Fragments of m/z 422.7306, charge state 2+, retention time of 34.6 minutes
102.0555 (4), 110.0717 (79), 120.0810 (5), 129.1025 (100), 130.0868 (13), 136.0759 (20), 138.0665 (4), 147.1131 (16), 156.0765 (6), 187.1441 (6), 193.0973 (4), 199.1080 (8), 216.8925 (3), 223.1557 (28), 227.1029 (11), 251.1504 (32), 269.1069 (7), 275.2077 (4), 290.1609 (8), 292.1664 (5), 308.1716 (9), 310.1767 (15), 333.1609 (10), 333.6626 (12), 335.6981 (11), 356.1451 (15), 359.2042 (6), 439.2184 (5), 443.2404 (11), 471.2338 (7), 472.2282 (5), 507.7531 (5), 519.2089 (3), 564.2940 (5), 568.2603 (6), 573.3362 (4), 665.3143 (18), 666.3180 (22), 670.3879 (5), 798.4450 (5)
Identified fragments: 359.2042 is y3, 573.3362 is y5, 670.3879 is y6, 335.6981 is y6 2+
Best match: SSPTIPSR
Chance of being right: 0.90
Other possibilities: none
Calculated monoisotopic mass: 843.4450 Da
Error: +1.9 ppm
Matched intensity: 5%
Cleavages seen: 3 of 7
Organism: Mus musculus
Probably mixed in: HLGYKPEEYK (3+), giving 147.1131 is y1, 251.1504 is b2, 308.1716 is b3, 310.1767 is y2, 439.2184 is y3, 471.2338 is b4, 568.2603 is y4, 665.3143 is y5

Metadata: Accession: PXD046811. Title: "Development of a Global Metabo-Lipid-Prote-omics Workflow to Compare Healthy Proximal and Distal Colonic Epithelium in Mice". The sample was obtained from Mus musculus. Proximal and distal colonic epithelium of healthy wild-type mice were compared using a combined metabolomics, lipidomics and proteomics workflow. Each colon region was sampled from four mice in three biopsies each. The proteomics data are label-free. Sample details: genotype: wild type; health: healthy. enzyme=trypsin. For these measurements the instrument was Q Exactive HF-X and fragmentation was done by HCD.